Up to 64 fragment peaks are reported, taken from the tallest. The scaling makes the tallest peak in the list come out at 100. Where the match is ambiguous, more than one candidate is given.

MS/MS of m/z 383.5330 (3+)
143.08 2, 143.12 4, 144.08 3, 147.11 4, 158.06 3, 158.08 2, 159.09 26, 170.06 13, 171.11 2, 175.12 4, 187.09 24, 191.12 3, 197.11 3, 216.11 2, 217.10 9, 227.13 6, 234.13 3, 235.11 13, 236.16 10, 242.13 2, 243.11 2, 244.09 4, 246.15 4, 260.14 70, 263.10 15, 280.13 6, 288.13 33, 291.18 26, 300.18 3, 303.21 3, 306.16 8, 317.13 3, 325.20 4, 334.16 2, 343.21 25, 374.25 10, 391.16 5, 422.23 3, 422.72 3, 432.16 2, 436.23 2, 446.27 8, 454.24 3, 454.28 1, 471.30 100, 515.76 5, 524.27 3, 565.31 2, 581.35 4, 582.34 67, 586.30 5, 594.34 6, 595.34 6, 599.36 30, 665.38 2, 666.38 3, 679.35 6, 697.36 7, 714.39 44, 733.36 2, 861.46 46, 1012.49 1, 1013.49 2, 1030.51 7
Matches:
1) TWFDQPARK 99%
PTMs: none
Formula: C53H77N15O14
Precursor mass error: -0.2 ppm
Intensity explained: 71%
Cleavages seen: 8 of 8
Protein: Large ribosomal subunit protein eL13 (rpl-13, P91128)
Order not fixed by the main ion series: none
Assignments: [(471.30, "y4"), (260.14, "a2"), (582.34, "y5-NH3"), (861.46, "y7"), (714.39, "y6"), (288.13, "b2"), (599.36, "y5"), (159.09, "immonium W"), (263.10, "int FD"), (235.11, "int FD-CO"), (236.16, "y4++"), (374.25, "y3"), (306.16, "int WF-CO"), (697.36, "y6-NH3"), (1030.51, "y8-NH3"), (515.76, "y8-NH3++"), (391.16, "int FDQ"), (325.20, "int PAR"), (147.11, "y1"), (303.21, "y2"), (524.27, "y8++"), (422.72, "y7-NH3++"), (422.23, "y7-H2O++"), (300.18, "y5++"), (334.16, "int WF"), (454.28, "y4-NH3")]

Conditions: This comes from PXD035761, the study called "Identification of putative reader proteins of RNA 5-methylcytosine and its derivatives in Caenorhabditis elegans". The biological source of the sample is Caenorhabditis elegans. Sample details: material: whole worm lysate, RNA bait pulldown; time: gravid adult; medium: NGM plates with E. coli HB101. Protein cleavage by trypsin. Data were collected on Q Exactive. These are deconvoluted peaks, so an ion of higher charge, the precursor included, can appear at its 1+ m/z.